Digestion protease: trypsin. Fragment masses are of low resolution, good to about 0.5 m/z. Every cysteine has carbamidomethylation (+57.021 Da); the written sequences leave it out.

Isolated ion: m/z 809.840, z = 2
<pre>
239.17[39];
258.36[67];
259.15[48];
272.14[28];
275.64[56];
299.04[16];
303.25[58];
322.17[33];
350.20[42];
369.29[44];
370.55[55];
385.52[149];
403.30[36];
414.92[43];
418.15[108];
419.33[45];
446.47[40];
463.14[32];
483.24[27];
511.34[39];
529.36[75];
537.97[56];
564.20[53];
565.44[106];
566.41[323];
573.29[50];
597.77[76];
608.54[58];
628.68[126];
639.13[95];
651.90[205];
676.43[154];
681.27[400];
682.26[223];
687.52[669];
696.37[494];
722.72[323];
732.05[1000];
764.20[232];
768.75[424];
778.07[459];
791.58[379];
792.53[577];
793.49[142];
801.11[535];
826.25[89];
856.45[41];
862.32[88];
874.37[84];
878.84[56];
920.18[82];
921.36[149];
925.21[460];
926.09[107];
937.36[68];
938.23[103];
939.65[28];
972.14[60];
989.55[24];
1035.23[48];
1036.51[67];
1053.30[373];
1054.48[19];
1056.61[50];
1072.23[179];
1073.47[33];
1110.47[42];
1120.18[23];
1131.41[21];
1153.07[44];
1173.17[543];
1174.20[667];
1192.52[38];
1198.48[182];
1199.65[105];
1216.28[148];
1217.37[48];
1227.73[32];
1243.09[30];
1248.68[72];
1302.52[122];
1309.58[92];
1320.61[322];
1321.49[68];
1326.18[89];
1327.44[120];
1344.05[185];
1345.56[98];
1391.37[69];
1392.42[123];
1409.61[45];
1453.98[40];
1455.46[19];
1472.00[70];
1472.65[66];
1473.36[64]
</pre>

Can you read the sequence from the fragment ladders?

From precursor m/z 809.840 and charge 2+, the neutral mass comes to 1617.665 Da.

Series: y; read from: C-terminus; start: water plus a proton (19.018):
y(n) 403.30: +384.28 = a gap, not read here
y(n) 566.41: +163.11 = Y
y(n) 681.27: +114.86 = D
y(n) 925.21: +243.94 = a gap consistent with D + E, or F + P, or L/I + M, or M(+15.99) + P
y(n) 1072.23: +147.02 = maybe F, or M(+15.99)
y(n) 1173.17: +100.94 = T
y(n) 1320.61: +147.44 = maybe F, or M(+15.99)
y(n) 1391.37: +70.76 = A
From the final y ion to the whole peptide (MH+): 227.30 = a gap consistent with A + R, or K/Q + V, or L/I + N

For the b series, read from the N-terminus and start from a proton (1.007):
b(n) 299.04: +298.03 = a gap, not read here
b(n) 938.23: +639.19 = a gap, not read here
b(n) 1053.30: +115.07 = D
b(n) 1216.28: +162.98 = Y
Delta mass, final b ion to full peptide (MH+ minus water): 384.38 = a gap, not read here

Reading, N- to C-terminus: [gap 227.30]A[gap 147.44]T[gap 147.02][gap 243.94]DY[gap 384.28] (unresolved stretches are given as masses).

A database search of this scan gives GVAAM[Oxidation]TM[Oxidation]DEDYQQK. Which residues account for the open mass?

227.30: GVA, 227.127 by calculation
147.44: M[Oxidation], 147.035 by calculation
147.02: M[Oxidation], 147.035 by calculation
243.94: DE, 244.070 by calculation
384.28: QQK, 384.212 by calculation
Whole peptide: calculated 1617.665 Da, measured 1617.665.

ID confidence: 99%
Marked peaks: b_4 at 299.04; y_3 at 403.30; a_5 at 418.15; y_7++ at 463.14; y_4 at 566.41; y_10-H2O++ at 651.90; y_5 at 681.27; y_5 iso1 at 682.26; y_11++ at 696.37; y_12++ at 732.05; parent-H2O++ at 801.11; b_9-H2O at 920.18; y_7 at 925.21; y_7 iso1 at 926.09; b_9 at 938.23; b_10-H2O at 1035.23; b_10 at 1053.30; y_8 at 1072.23; y_9 at 1173.17; b_11-H2O at 1198.48; b_11-H2O iso1 at 1199.65; b_11 at 1216.28; b_11 iso1 at 1217.37; y_10-H2O at 1302.52; y_10 at 1320.61; y_10 iso1 at 1321.49; b_12-H2O at 1326.18; b_12-NH3 at 1327.44; y_11 at 1391.37; b_13-NH3 at 1455.46